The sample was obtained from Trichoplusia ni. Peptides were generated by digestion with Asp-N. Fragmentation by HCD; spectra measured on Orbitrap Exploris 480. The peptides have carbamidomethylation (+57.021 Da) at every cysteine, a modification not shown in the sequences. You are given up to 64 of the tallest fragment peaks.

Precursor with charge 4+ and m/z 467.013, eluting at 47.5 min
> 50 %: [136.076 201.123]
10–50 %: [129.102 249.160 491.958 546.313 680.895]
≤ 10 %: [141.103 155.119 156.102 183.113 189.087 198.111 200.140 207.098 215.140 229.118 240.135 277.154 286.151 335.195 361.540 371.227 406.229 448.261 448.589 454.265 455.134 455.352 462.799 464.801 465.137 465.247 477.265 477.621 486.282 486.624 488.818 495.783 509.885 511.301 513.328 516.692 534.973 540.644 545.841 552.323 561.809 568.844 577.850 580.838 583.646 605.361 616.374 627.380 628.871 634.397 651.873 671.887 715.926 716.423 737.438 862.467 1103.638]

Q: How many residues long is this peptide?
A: 16 amino acid residues.

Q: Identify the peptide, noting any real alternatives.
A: DIYLEKLKQEKAAKTS (prob. 0.99)

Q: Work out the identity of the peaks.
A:
136.076  imm(Y)
189.087  y2-H2O
200.140  int KA
201.123  a2
207.098  y2
229.118  b2
249.160  int IY-CO
277.154  int IY
335.195  y3
371.227  int LEK
406.229  y4
454.265  y12^3
477.265  y5
491.958  y13^3
495.783  y9^2
546.313  y14^3
552.323  y10^2
605.361  y6
616.374  y11^2
671.887  y12-H2O^2
680.895  y12^2
737.438  y13^2
862.467  y8
1103.638  y10

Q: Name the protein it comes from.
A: Zinc finger protein 809-like (LOC113505208, A0A7E5WTM2), residues 163 to 178.

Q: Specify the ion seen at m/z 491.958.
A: m/z 491.958 corresponds to y13^3, i.e. the last 13 residues (LEKLKQEKAAKTS), charge 3+.